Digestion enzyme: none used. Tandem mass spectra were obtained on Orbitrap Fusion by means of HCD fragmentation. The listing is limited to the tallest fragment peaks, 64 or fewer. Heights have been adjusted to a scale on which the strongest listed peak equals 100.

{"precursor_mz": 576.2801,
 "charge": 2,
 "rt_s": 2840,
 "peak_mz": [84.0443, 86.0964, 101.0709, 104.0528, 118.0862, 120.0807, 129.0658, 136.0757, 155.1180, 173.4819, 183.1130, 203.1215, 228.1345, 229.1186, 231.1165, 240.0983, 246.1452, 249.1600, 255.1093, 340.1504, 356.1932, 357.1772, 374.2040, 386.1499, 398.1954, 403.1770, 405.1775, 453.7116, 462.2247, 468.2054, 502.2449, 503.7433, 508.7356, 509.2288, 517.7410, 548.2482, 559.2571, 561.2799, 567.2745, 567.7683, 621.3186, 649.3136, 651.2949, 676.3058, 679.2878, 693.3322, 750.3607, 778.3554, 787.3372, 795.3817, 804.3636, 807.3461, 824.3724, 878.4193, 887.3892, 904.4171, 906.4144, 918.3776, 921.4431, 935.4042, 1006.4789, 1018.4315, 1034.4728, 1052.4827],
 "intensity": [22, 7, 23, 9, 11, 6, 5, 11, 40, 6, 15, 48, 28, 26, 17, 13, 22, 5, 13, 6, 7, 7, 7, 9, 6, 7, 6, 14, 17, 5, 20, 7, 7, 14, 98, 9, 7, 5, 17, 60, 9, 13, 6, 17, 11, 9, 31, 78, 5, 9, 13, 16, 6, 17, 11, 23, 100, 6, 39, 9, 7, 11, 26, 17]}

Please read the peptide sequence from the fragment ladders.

Precursor: m/z 576.2801; charge: 2+; neutral mass: 1150.546 Da.

y ladder, read from the C-terminal end, beginning with water plus a proton (19.018):
y1 118.0862: +99.0684 = V
y2 246.1452: +128.0590 = Q
y3 374.2040: +128.0588 = Q
y? 921.4431: +547.2391 = residues left unassigned
y? 1052.4827: +131.0396 = M
Last y ion to MH+: 99.07 = V

b series | from N-terminus | start H+ (1.007):
b2 231.1165: +230.1092 = a gap (could be E + T, or M + V, in either order)
b4 502.2449: +271.1284 = a gap (could be D + R, in either order)
b5 649.3136: +147.0687 = F
b6 778.3554: +129.0418 = E
b7 906.4144: +128.0590 = Q
b8 1034.4728: +128.0584 = Q
Delta (MH+ - H2O - last b): 99.07 = V

Sequence with mass gaps: VM(271.1284 Da)FEQQV.

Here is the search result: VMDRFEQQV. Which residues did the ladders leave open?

271.1284 Da is DR, whose residues add up to 271.128.
The whole peptide comes to 1150.544 Da, against 1150.546 measured.

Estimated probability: 0.99
Matched peaks:
118.0862: y1 +V
246.1452: y2 +Q
374.2040: y3 +Q
921.4431: y7
1052.4827: y8 +M
231.1165: b2 +VM
502.2449: b4 +DR
649.3136: b5 +F
778.3554: b6 +E
906.4144: b7 +Q
453.7116: b7^2
1034.4728: b8 +Q
517.7410: b8^2
228.1345: y2-H2O
229.1186: y2-NH3
356.1932: y3-H2O
357.1772: y3-NH3
904.4171: y7-NH3
508.7356: b8-H2O^2
509.2288: b8-NH3^2
203.1215: a2
621.3186: a5
750.3607: a6
878.4193: a7
1006.4789: a8
567.2745: p-H2O^2
567.7683: p-NH3^2
403.1770: int. MDR
405.1775: int. FEQ
548.2482: int. DRFE
561.2799: int. RFEQ
84.0443: imm. E-H2O
101.0709: imm. Q
104.0528: imm. M
120.0807: imm. F